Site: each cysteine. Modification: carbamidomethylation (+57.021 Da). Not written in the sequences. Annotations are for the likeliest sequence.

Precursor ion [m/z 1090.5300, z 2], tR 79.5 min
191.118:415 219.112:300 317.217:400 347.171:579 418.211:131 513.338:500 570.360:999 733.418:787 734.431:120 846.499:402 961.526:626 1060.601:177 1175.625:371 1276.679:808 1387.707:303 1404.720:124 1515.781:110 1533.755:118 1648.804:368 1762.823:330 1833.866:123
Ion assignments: y6 = 570.360; y12 = 1276.679; y7 = 733.418; y9 = 961.526; b3 = 347.171; y5 = 513.338; a2 = 191.118; y8 = 846.499; y3 = 317.217; y11 = 1175.625; y15 = 1648.804; y16 = 1762.823; y13-NH3 = 1387.707; b2 = 219.112; y10 = 1060.601; b4 = 418.211; y13 = 1404.720; y17 = 1833.866; y14 = 1533.755; y14-H2O = 1515.781
Candidate: AFQANDEQTDVDIYGPVGIK
Confidence: confident
Alternative assignments: none
Chemical formula: C96H146N24O34 | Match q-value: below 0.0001 | Source protein: Ribonuclease Z (rnz, Q8DT90) | Location: 80-99 | Neutral mass: 2179.045 Da | Stretches of unproven order: A1-F2, P16-V17, G18-K20

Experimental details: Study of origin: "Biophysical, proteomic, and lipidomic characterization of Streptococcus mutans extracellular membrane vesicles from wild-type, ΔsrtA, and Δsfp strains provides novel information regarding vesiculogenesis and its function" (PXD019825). Source species: Streptococcus mutans serotype C. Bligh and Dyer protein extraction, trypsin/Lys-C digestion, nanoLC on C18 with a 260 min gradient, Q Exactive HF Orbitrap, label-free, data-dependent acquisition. Conditions of this sample: material: cytoplasmic membrane; medium: Terleckyj defined medium; genotype: srtA deletion. Enzymatic digestion was performed using trypsin. Instrument of acquisition: Q Exactive HF.